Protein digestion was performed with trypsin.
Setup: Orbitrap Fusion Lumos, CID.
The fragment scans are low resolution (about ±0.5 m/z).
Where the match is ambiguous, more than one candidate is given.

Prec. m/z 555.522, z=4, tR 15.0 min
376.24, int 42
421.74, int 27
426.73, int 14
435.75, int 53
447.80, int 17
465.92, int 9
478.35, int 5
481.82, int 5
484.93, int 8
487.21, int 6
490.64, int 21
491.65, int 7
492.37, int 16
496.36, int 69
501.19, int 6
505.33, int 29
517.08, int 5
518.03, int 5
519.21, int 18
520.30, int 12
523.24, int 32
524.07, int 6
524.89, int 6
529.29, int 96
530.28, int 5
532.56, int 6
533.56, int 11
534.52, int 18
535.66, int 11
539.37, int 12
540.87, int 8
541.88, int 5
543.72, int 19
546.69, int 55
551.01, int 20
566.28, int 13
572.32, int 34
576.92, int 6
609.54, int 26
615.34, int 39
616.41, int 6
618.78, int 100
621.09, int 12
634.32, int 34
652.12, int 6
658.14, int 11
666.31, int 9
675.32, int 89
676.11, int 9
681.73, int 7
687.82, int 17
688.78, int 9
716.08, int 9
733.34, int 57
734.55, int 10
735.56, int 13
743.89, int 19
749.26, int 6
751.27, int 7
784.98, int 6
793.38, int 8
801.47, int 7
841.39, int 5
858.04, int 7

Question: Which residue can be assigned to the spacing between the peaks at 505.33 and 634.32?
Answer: They sit 128.99 apart, and that matches glutamate (E) (residue mass 129.04).

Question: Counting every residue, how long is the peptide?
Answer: 14 residues long.

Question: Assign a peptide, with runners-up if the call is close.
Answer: (tmt)-EC(cam)VDHLSRDEDEEK(tmt), near certain, 99%

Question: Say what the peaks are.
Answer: 618.78 y8++, 529.29 b11+++, 675.32 y9++, 496.36 y10+++, 733.34 b4+, 435.75 b5++, 376.24 y1+, 572.32 b12+++, 634.32 y3+, 505.33 y2+, 551.01 p-H2O++++, 743.89 y10++, 519.21 b2+, 492.37 b6++, 793.38 b11++, 858.04 b12++, 801.47 y11++, 501.19 b2-H2O+